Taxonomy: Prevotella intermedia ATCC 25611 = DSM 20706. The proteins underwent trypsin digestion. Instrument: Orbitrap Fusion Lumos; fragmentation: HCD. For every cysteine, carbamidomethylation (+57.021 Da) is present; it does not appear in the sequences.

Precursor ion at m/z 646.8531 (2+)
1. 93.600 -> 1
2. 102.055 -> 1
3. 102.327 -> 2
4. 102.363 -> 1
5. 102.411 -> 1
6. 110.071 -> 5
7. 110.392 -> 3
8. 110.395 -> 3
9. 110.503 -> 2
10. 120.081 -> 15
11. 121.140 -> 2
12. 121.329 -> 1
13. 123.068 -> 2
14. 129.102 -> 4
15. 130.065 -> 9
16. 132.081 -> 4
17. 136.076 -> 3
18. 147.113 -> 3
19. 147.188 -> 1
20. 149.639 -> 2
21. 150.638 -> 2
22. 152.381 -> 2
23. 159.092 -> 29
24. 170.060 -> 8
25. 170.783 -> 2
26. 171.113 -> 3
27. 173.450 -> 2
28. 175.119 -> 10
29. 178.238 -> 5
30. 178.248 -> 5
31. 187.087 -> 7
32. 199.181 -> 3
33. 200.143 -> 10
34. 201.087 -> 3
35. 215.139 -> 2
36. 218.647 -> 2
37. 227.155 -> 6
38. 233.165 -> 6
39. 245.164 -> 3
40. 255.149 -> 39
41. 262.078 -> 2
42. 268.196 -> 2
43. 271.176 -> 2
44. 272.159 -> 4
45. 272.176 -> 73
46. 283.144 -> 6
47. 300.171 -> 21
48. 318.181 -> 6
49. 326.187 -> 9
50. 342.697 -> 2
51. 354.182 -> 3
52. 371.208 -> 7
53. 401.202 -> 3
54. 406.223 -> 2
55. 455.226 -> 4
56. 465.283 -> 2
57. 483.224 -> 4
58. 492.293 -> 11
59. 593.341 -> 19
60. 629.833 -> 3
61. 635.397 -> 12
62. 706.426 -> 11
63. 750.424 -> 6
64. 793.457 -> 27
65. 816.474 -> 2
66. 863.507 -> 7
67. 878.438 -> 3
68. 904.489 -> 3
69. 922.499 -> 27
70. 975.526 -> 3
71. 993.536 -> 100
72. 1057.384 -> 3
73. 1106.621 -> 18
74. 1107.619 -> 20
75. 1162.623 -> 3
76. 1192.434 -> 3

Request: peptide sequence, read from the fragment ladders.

With a charge of 2+, the precursor at m/z 646.8531 amounts to 1291.692 Da as a neutral molecule.

y ladder (C-terminus first), start = water + proton (19.018):
y1 175.119: +156.101 = R
y? 492.293: +317.174 = unidentified residues
y? 593.341: +101.048 = T
y? 706.426: +113.085 = L/I
y? 793.457: +87.031 = S
y? 922.499: +129.042 = E
y? 993.536: +71.037 = A
y? 1106.621: +113.085 = L/I
Between the last y ion and the whole peptide (MH+): 186.08 = W

Reading the b ions from the N-terminus, with a proton (1.007) as the start:
b2 300.171: +299.164 = a gap that could be L/I + W
b3 371.208: +71.037 = A

These singly charged ions give only part of the sequence: WLAESLT<gap 317.174>R. Read L as L or I.

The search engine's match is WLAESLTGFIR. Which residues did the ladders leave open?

317.174: GFI, 317.174 by calculation
Whole peptide: calculated 1291.692 Da, measured 1291.692.

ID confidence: secure
Identified fragments:
102.055	imm(E)
120.081	imm(F)
159.092	imm(W)
175.119	y1
201.087	AE internal
215.139	LT internal
271.176	y2-NH3
272.159	LTG internal
272.176	a2
300.171	b2
318.181	GFI internal
371.208	b3
401.202	LAES internal
492.293	y4
593.341	y5
706.426	y6
793.457	y7
904.489	y8-H2O
922.499	y8
975.526	y9-H2O
993.536	y9
1106.621	y10
1107.619	y10 isotope